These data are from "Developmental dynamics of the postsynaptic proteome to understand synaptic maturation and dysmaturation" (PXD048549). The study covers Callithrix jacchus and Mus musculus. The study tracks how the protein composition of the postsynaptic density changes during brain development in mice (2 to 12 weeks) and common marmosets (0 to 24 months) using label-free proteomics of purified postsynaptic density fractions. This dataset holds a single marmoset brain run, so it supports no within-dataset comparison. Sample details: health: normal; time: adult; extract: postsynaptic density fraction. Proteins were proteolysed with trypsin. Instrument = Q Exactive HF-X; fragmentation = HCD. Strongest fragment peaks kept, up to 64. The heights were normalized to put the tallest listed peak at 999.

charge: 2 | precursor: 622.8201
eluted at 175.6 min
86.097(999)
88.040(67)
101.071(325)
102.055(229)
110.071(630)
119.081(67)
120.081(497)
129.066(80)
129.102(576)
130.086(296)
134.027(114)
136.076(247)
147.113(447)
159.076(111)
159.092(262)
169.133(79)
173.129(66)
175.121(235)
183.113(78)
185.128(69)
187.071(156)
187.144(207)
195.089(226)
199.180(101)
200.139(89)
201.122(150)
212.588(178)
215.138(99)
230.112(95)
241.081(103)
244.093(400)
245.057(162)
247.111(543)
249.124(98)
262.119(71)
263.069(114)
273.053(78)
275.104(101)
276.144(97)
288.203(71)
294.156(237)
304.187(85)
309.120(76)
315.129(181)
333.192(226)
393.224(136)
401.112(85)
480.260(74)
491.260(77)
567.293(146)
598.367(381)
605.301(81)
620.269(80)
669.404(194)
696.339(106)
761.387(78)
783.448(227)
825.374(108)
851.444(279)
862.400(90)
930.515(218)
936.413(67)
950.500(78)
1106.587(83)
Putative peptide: DAGAFNAPVINR
Conf.: 0.99
Competing matches: none close
Modifications: none | Precursor mass error: -4.2 ppm | Bond coverage: 7 of 11 | From protein: Protein kinase cAMP-dependent type II regulatory subunit beta (PRKAR2B, A0A8I3WS06) | Position in protein: 97-108 | Taxon: Callithrix jacchus | Peptide ends: one end was not made by the enzyme | Order not shown by the fragments: D1-A2, P8-N11
Explained peaks: 175.121 [y1], 598.367 [y5], 669.404 [y6], 783.448 [y7], 930.515 [y8], 187.071 [b2], 244.093 [b3], 315.129 [b4], 88.040 [a1], 159.076 [a2], 86.097 [immonium L/I], 120.081 [immonium F]